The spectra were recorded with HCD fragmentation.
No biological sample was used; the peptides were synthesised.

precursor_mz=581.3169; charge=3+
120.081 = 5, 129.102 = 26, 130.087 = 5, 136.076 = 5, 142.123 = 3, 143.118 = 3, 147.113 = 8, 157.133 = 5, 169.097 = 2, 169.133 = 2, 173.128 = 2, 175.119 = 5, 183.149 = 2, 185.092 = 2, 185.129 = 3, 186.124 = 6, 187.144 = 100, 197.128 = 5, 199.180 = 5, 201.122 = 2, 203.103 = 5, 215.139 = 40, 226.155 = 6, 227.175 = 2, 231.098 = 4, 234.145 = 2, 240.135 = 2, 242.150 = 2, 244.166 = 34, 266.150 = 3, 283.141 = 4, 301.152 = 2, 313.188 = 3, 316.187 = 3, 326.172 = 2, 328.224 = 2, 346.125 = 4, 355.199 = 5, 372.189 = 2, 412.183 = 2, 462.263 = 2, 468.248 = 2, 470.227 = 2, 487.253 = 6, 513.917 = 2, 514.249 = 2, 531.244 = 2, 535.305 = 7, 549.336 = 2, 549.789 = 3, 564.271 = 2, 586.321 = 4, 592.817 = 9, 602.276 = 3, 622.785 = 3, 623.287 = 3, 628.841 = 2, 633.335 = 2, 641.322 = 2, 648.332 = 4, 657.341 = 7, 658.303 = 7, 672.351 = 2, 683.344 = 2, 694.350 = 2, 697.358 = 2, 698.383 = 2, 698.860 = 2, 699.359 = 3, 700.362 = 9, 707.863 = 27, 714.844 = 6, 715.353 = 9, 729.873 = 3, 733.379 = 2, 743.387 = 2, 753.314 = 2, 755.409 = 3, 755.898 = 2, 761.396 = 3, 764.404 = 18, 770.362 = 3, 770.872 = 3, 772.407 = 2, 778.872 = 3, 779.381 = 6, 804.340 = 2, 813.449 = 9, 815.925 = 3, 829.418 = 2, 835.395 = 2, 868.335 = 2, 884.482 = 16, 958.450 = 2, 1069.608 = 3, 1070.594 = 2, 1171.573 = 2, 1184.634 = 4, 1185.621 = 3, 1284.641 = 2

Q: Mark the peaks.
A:
y1 +K: 147.113
y2 +P: 244.166
y4 +NE: 487.253
y5 +V: 586.321
y6 +N: 700.362
y7 +L: 813.449
y8 +A: 884.482
y10 +GK: 1069.608
y10(2+): 535.305
y11 +D: 1184.634
y11(2+): 592.817
y12(2+) +E: 657.341
y13(2+) +T: 707.863
y14(2+) +I: 764.404
b2 +TL: 215.139
b3 +I: 328.224
y1-18: 129.102
y1-17: 130.087
y2-18: 226.155
y3-18: 355.199
y4-17: 470.227
y6-17: 683.344
y12-18(2+): 648.332
y13-18(2+): 698.860
y13-17(2+): 699.359
y14-18(2+): 755.409
y14-17(2+): 755.898
b2-18: 197.128
a2: 187.144
internal-AL-28: 157.133
internal-AL: 185.129
internal-GK: 186.124
internal-LI-28: 199.180
internal-TE-28: 203.103
internal-LI: 227.175
internal-TE: 231.098
internal-DGK: 301.152
internal-TED: 346.125
internal-DGKA: 372.189

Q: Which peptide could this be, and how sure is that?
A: TLITEDGKALNVNEPK
Estimated confidence: 0.99

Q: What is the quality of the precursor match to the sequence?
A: That is an error of +1.8 ppm, since the calculated m/z is 581.3159.

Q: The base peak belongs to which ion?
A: That's a2 at m/z 187.144, in other words the first 2 residues (TL), charge 1+, minus CO.

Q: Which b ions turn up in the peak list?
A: b2 and b3.

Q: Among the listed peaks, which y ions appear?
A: y1, y2, y4, y5, y6, y7, y8, y10, y11, y12, y13 and y14.